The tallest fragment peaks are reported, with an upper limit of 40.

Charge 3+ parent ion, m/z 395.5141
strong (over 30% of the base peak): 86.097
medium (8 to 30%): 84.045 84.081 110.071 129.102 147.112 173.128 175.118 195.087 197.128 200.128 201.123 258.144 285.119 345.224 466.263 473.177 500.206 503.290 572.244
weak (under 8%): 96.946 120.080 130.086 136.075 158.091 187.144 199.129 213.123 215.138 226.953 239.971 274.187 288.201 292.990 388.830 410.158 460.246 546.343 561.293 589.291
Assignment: HGYDVLSQHE
Match confidence: 98%
Elemental formula: C51H73N15O18; Mass error: -4.5 ppm; Matched intensity: 41%; Cleavages seen: 5 of 9; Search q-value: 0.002; Protein: GDP-mannose 4,6-dehydratase (gmd, A0A0K2GG40); Organism: Nitrospira moscoviensis; Measured neutral mass: 1183.520 Da
Fragment assignments: 84.045 [imm(E-H2O)]; 86.097 [imm(L/I)]; 110.071 [imm(H)]; 136.075 [imm(Y)]; 195.087 [b2]; 285.119 [y2]; 473.177 [b4]; 500.206 [y4]; 572.244 [b5]

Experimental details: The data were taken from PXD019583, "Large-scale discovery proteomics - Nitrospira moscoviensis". Sample origin: Nitrospira moscoviensis. Experimental condition: run type: fraction series; strain: M-1; genome: NZ_CP011801.1; material: cells; medium: NOB mineral salts medium with nitrite; setting: membrane bioreactor, steady state; extract: soluble protein fraction, high pH reversed-phase fractionated; fraction: high pH fraction 2. The digest was prepared with trypsin. Mass spectrometer used: Q Exactive.